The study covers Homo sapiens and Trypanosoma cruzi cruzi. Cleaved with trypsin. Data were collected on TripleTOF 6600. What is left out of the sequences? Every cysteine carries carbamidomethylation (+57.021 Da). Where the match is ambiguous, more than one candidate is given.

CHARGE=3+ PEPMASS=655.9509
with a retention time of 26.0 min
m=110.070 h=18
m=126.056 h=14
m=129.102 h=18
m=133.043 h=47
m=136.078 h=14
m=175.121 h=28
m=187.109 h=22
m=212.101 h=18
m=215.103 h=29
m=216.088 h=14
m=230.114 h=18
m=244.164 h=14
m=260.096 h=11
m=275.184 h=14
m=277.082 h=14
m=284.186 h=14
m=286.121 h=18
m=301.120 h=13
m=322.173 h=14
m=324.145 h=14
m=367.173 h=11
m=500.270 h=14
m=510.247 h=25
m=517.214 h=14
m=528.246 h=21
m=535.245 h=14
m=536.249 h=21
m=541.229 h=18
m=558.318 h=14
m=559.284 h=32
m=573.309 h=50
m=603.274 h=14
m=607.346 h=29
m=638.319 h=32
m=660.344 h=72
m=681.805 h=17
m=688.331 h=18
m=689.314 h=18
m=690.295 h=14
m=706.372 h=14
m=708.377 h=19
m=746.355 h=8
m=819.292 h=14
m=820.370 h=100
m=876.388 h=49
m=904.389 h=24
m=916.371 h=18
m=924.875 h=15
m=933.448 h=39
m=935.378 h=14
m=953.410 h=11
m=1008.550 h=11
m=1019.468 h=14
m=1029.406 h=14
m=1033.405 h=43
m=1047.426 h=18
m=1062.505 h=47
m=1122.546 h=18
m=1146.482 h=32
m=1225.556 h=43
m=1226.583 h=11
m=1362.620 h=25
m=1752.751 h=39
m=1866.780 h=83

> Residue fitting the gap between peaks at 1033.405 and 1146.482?
The match is leucine or isoleucine (L/I): gap 113.077, residue mass 113.084.

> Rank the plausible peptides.
- VDCTQHYELCSGNQVR | 90%

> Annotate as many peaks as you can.
H immonium	110.070
C(cam) immonium	133.043
Y immonium	136.078
y1	175.121
a2	187.109
internal-TQ-H2O	212.101
b2	215.103
internal-TQ	230.114
internal-TQH	367.173
b8++	517.214
y5	573.309
y6	660.344
y11++	681.805
y7	820.370
y14++	876.388
y15-H2O++	924.875
y8	933.448
b8	1033.405
y9	1062.505
b9	1146.482
y10	1225.556
y11	1362.620
y15	1866.780